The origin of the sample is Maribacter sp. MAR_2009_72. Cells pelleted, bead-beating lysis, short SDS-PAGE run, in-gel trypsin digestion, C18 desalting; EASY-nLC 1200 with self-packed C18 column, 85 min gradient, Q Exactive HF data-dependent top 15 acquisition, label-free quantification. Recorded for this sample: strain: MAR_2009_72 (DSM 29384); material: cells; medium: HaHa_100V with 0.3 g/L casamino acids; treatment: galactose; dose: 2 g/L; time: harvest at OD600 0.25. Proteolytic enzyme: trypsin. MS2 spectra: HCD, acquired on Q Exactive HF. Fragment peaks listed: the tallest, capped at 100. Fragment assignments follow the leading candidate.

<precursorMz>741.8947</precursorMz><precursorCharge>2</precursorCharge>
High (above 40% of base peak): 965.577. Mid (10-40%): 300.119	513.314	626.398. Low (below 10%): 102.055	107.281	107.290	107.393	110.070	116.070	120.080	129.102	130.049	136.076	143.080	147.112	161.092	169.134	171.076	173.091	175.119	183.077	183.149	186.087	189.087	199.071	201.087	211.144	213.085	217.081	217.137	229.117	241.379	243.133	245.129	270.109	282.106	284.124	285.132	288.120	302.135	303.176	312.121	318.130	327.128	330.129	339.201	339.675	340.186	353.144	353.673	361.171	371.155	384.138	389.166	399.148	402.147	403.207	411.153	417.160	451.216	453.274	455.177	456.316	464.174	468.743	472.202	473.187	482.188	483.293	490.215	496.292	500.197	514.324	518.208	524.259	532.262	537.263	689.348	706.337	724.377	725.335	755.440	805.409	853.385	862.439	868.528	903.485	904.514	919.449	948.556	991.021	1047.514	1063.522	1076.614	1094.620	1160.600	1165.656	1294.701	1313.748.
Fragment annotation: 175.119 y1+, 303.176 y2+, 513.314 y4+, 626.398 y5+, 755.440 y6+, 868.528 y7+, 965.577 y8+, 483.293 y8++, 1094.620 y9+, 1165.656 y10+, 1294.701 y11+, 189.087 b2+, 318.130 b3+, 389.166 b4+, 518.208 b5+, 496.292 y4-NH3+, 948.556 y8-NH3+, 1076.614 y9-H2O+, 171.076 b2-H2O+, 300.119 b3-H2O+, 371.155 b4-H2O+, 500.197 b5-H2O+, 161.092 a2+, 361.171 a4+, 490.215 a5+, 173.091 int. EA-CO, 183.077 int. EA-H2O, 183.149 int. PL-CO, 199.071 int. SE-H2O, 201.087 int. EA, 211.144 int. PL, 217.081 int. SE, 243.133 int. LE, 270.109 int. SEA-H2O, 288.120 int. SEA, 312.121 int. EAE-H2O, 330.129 int. EAE, 339.201 int. PLQ, 340.186 int. EPL, 417.160 int. SEAE, 102.055 immonium E
ID: TSEAEPLEIPLQR (very high, 99%)
Calculated mass: 1481.7726 Da; Explained intensity: 72%; Cleavages seen: 10 of 12; Order taken from the database: T1-S2, P10-L11
Probable second peptide in the scan: FHGGHGIVGGQIPLGAGMAFGDK, charge 3, m/z 741.71; its peaks: 147.112 y1+, 285.132 b2+, 537.263 y5+, 706.337 b7+, 805.409 b8+, 853.385 y9+, 919.449 b10+, 1047.514 b11+, 1063.522 y11+, 1160.600 b12+